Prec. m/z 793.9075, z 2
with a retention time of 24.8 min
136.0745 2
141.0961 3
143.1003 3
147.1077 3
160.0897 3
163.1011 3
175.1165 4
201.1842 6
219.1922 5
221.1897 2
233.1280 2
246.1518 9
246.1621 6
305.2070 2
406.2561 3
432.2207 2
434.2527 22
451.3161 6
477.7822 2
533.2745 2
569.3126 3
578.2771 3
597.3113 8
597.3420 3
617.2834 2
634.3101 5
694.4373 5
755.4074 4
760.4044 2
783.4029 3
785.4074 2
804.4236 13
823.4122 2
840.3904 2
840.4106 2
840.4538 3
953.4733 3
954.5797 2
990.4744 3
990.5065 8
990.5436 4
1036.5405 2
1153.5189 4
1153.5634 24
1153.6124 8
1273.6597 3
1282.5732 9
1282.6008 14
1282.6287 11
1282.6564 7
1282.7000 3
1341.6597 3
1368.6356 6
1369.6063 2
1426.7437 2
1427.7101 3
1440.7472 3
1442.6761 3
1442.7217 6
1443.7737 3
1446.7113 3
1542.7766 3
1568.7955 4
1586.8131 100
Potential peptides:
* [iTRAQ8plex]-EYWGLTTGEAR (99%)
Mods: an iTRAQ 8-plex tag on the N-terminus | Error: -2.4 ppm | Matched intensity: 56% | Taxon: Thermococcus eurythermalis | Residues whose order the peaks leave open: G8-E9
Explained peaks: [(175.1165, "y1"), (246.1518, "y2"), (432.2207, "y4"), (533.2745, "y5"), (634.3101, "y6"), (804.4236, "y8"), (990.5065, "y9"), (1153.5634, "y10"), (434.2527, "b1"), (597.3113, "b2"), (783.4029, "b3"), (840.4106, "b4"), (1341.6597, "b9"), (617.2834, "y6-NH3"), (1036.5405, "b6-H2O"), (406.2561, "a1"), (569.3126, "a2"), (755.4074, "a3"), (785.4074, "precursor-NH3(2+)"), (1586.8131, "precursor"), (136.0745, "imm(Y)")]

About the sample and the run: Material from Thermococcus eurythermalis was analysed. Cells lysed in urea/thiourea/CHAPS, reduced, alkylated, acetone precipitated, trypsin digested, 8-plex iTRAQ labelled, pooled, SCX fractionated into 20 fractions; nano-LC C18 35 min gradient, TripleTOF 5600 IDA. Digestion protease: trypsin. The instrument was TripleTOF 5600.